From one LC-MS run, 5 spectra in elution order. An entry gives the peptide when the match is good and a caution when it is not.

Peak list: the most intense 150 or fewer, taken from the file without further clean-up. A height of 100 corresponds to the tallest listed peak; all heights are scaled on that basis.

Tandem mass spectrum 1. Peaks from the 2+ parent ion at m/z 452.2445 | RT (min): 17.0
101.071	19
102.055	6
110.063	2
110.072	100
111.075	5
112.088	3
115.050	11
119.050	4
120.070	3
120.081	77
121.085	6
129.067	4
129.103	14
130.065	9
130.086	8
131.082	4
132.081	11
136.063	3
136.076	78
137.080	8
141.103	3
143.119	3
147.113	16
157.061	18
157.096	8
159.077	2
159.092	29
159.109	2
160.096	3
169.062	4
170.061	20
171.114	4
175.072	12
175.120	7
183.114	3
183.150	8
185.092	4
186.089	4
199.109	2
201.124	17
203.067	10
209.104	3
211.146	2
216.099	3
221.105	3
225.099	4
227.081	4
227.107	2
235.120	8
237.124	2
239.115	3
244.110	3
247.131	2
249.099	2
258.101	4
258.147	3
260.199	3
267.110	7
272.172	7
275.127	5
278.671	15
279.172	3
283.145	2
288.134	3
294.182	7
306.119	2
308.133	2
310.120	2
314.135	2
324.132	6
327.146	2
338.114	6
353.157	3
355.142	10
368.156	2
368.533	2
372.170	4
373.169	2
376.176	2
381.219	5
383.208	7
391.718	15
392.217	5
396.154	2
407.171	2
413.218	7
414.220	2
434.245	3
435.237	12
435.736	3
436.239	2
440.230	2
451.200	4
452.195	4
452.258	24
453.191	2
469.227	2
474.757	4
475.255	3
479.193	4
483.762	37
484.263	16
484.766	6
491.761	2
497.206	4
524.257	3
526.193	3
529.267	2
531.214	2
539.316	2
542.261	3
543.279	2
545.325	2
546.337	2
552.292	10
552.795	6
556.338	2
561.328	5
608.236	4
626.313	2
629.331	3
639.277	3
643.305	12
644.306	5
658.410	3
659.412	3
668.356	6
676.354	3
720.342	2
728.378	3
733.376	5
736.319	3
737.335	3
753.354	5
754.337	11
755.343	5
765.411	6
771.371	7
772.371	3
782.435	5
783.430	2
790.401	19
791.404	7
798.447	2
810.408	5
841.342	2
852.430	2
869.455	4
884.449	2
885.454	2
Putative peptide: IGGN(deam)SDVIK
Conf.: 0.90
Theoretical neutral mass: 902.4709 Da; Share of listed intensity explained: 8%; Protein match: Protein ATP12, mitochondrial (ATP12, P22135)
Marked peaks:
790.401  y8
147.113  y1
129.103  y1-H2O
130.086  y1-NH3
791.404  y8 isotope
561.328  y5
733.376  y7
171.114  b2
143.119  a2
260.199  y2
676.354  y6

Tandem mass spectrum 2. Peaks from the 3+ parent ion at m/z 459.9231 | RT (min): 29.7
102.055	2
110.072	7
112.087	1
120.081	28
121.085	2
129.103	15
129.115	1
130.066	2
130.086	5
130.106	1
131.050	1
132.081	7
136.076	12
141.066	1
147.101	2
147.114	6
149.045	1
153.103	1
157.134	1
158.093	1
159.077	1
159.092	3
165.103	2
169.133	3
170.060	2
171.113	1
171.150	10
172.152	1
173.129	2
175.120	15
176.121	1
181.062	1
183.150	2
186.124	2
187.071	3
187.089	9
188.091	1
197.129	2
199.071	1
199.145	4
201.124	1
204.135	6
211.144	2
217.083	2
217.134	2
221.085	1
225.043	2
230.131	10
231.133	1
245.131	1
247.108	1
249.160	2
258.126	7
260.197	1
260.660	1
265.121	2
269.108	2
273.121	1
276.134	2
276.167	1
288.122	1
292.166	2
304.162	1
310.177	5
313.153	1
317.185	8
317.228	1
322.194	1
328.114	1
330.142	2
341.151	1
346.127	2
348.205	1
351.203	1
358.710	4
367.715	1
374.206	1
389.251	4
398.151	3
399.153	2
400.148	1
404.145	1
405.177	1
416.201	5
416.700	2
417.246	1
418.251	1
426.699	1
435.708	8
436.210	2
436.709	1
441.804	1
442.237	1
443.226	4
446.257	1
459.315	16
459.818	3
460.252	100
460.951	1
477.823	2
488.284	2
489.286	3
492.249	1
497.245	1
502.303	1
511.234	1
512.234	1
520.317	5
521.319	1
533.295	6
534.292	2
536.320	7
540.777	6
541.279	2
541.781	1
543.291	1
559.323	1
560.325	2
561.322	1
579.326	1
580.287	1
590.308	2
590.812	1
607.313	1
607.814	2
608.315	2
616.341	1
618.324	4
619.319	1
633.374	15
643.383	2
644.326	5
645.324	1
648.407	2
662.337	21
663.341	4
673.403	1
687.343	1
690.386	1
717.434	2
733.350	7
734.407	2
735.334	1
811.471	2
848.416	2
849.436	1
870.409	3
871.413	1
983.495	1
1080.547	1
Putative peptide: VVVPLHN(deam)SINER
Conf.: 0.98
Theoretical neutral mass: 1376.7412 Da; Share of listed intensity explained: 16%; Protein match: Holocytochrome-c1 synthase (CYT2, Q00873)
Marked peaks:
175.120  y1
171.150  a2
435.708  y7(2+)
733.350  y6
110.072  Imm-H
540.777  y9(2+)
618.324  y5
199.145  b2
870.409  y7
541.279  y9(2+) isotope
102.055  Imm-E
436.210  y7(2+) isotope
590.308  y10(2+)
871.413  y7 isotope
158.093  y1-NH3
983.495  y8
1080.547  y9
492.249  y8(2+)
172.152  a2 isotope
129.115  Imm-R
426.699  y7-H2O(2+)
541.781  y9(2+) 2nd isotope
176.121  y1 isotope
590.812  y10(2+) isotope
304.162  y2
436.709  y7(2+) 2nd isotope
112.087  Imm-R-NH3

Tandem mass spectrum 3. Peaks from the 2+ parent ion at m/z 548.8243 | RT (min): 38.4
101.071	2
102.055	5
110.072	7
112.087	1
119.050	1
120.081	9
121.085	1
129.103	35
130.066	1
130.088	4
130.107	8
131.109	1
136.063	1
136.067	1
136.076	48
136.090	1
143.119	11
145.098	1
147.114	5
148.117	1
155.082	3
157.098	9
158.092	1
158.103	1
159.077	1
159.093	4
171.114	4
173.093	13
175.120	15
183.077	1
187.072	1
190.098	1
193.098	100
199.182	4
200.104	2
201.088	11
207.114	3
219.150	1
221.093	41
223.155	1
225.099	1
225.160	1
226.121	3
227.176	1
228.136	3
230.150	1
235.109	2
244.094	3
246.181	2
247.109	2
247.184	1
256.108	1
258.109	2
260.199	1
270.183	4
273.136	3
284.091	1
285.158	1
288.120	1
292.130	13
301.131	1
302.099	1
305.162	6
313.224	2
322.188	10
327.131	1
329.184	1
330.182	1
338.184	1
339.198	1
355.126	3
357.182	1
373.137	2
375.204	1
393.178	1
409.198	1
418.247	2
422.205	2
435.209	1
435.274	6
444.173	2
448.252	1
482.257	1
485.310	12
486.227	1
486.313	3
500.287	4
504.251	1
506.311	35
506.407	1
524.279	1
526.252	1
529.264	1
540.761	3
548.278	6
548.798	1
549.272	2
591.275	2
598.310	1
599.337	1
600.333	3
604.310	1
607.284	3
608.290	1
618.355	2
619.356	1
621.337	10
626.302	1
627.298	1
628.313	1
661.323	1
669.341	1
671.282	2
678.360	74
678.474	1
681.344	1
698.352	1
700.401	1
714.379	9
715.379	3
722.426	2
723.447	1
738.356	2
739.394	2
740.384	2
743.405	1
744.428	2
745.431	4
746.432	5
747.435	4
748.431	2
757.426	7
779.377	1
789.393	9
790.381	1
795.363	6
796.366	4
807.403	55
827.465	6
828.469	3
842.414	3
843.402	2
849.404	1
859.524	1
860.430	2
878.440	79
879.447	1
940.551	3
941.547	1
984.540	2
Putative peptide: GVLLNDPQLK
Conf.: 0.85
Theoretical neutral mass: 1095.6288 Da; Share of listed intensity explained: 13%; Protein match: ATP-dependent RNA helicase MSS116, mitochondrial (MSS116, P15424)
Marked peaks:
129.103  a2
485.310  y4
714.379  y6
157.098  b2
130.107  a2 isotope
827.465  y7
147.114  y1
270.183  b3
130.088  y1-NH3
828.469  y7 isotope
486.313  y4 isotope
600.333  y5
715.379  y6 isotope
940.551  y8
101.071  Imm-Q
158.103  b2 isotope
260.199  y2
941.547  y8 isotope
148.117  y1 isotope
131.109  a2 2nd isotope

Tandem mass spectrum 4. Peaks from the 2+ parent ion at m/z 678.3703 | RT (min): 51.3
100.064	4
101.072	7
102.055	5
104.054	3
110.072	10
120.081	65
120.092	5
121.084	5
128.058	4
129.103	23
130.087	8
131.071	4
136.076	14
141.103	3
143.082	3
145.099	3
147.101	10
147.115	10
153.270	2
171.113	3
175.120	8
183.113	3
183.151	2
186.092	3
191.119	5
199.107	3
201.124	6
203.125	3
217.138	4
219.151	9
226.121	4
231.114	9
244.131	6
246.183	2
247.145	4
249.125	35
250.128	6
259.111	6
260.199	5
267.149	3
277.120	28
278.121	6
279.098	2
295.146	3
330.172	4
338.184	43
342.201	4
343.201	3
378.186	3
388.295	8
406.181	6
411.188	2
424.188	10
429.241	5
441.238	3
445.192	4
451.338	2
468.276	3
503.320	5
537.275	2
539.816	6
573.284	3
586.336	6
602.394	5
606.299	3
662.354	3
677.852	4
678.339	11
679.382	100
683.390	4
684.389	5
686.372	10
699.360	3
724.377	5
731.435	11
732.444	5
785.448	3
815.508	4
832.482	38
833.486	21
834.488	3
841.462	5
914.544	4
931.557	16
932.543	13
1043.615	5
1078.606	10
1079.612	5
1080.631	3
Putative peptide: EFFVTEVDKLK isolated at M+1
Conf.: 0.99
Theoretical neutral mass: 1353.7180 Da; Share of listed intensity explained: 50%; Protein match: Cytochrome B pre-mRNA-processing protein 2 (CBP2, P03874)
Marked peaks:
120.081  Imm-F
832.482  y7
249.125  a2
277.120  b2
129.103  y1-H2O
833.486  y7 isotope
931.557  y8
731.435  y6
147.115  y1
1078.606  y9
424.188  b3
219.151  int FV-CO
130.087  y1-NH3
388.295  y3
201.124  int VT
406.181  b3-H2O
278.121  b2 isotope
250.128  a2 isotope
244.131  int DK
259.111  b2-H2O
539.816  y9(2+)
503.320  y4
602.394  y5
732.444  y6 isotope
260.199  y2
1079.612  y9 isotope
102.055  a1
121.084  Imm-F isotope
247.145  int FV
295.146  int FF
834.488  y7 2nd isotope
343.201  int VDK
606.299  b5-H2O
267.149  int FF-CO
183.113  int VT-H2O

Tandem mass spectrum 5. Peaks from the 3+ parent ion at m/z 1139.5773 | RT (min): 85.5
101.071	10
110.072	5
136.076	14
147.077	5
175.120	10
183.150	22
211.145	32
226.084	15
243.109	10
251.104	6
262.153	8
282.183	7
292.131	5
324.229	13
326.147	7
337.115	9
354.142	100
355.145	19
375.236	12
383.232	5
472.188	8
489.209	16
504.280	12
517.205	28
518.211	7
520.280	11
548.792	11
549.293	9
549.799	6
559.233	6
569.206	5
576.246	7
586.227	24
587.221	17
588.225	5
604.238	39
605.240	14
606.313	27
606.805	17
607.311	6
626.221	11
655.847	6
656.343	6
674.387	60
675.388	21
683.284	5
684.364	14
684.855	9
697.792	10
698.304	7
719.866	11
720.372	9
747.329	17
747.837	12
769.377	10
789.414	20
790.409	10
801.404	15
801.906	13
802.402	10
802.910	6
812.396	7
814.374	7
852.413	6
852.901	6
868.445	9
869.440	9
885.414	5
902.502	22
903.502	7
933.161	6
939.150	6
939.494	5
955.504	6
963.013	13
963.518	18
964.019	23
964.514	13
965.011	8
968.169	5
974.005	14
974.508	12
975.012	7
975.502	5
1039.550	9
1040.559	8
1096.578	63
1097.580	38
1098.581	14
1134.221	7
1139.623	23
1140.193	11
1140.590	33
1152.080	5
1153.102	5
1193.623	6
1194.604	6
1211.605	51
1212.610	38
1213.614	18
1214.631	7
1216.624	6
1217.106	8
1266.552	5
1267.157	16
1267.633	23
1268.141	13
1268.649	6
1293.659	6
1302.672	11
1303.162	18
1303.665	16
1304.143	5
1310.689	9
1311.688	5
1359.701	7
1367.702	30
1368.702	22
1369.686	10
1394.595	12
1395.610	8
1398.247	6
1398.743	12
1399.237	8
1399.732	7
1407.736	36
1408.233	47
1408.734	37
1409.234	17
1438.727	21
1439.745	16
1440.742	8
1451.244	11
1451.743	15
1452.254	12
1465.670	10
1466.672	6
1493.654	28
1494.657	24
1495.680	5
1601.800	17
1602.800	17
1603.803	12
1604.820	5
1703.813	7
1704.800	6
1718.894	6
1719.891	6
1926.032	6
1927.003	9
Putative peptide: KDMNNNIGPLNMNILSIIYGSMLGDGHAEKR isolated at M+1
Conf.: 0.35
Marked peaks:
1211.605  b11
1212.610  b11 isotope
586.227  b5-NH3
1303.162  b24(2+) isotope
1213.614  b11 2nd isotope
489.209  b4
1303.665  b24(2+) 2nd isotope
136.076  Imm-Y
1398.743  y26-H2O(2+) isotope
1302.672  b24(2+)
175.120  y1
1399.237  y26-H2O(2+) 2nd isotope
472.188  b4-NH3
1399.732  y26-H2O(2+) 3rd isotope
812.396  y7
852.413  y8-NH3
1293.659  y24(2+)
1398.247  y26-H2O(2+)
1216.624  y22(2+)
110.072  Imm-H
1152.080  b21(2+)

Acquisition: The biological source of the sample is Saccharomyces cerevisiae. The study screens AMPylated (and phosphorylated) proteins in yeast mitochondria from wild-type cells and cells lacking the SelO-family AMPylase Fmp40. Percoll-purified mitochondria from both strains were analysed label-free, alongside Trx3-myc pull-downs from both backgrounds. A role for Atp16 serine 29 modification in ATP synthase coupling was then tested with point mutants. Experimental condition: material: mitochondria; genotype: wild type; method: Orbitrap Exploris 480, DDA positive mode. Peptides were produced with trypsin as the protease. Tandem mass spectra were obtained by HCD.